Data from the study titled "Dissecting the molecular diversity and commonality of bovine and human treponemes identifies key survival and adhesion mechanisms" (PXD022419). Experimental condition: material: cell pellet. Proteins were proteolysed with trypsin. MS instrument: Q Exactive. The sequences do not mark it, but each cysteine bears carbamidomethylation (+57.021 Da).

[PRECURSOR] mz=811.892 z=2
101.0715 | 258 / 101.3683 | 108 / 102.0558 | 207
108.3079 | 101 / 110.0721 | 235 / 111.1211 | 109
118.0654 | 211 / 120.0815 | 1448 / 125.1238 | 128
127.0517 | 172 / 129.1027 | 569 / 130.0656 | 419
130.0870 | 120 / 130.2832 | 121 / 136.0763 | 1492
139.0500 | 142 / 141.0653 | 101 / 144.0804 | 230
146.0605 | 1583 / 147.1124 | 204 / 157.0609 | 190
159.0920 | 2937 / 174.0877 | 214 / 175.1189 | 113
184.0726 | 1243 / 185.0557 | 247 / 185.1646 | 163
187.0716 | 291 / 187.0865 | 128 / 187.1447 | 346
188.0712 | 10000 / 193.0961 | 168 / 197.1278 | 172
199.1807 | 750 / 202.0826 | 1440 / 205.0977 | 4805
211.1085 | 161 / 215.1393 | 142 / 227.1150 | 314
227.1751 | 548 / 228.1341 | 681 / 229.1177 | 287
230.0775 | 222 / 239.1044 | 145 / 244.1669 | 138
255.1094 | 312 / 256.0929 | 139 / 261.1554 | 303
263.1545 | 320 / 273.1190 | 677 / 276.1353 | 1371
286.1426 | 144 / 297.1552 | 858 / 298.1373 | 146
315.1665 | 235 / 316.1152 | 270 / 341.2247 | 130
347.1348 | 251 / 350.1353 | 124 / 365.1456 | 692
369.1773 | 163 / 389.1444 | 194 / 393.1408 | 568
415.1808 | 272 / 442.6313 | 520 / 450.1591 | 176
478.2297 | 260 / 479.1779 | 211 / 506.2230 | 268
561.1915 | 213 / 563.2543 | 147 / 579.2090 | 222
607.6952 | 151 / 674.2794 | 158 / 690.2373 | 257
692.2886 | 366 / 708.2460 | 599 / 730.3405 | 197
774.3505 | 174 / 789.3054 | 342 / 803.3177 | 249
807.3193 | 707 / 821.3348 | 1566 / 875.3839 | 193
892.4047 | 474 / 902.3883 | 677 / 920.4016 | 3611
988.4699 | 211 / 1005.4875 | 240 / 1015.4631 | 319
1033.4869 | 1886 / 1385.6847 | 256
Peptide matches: {"LN(+0.98)GGYGEEVLINSAW": 0.85}
Mods: deamidation on N2; Molecular formula: C73H107N17O25; Share of listed intensity explained: 46%; Cleavages seen: 10 of 14
Labelled peaks: immonium E 102.0558; immonium Y 136.0763; immonium W 159.0920; y1-H2O 187.0865; y1 205.0977; b2-H2O 211.1085; b2 229.1177; internal-N(+0.98)GG 230.0775; internal-NSA-H2O 255.1094; internal-NSA 273.1190; y2 276.1353; b3 286.1426; internal-INS-H2O 297.1552; internal-INS 315.1665; internal-GEE 316.1152; internal-YGE 350.1353; internal-N(+0.98)GGY 393.1408; internal-GEEV 415.1808; a5 478.2297; internal-YGEE 479.1779; b5 506.2230; b6 563.2543; b7-H2O 674.2794; b7 692.2886; b8-H2O 803.3177; b8 821.3348; a9 892.4047; b9-H2O 902.3883; b9 920.4016; a10 1005.4875; b10-H2O 1015.4631; b10 1033.4869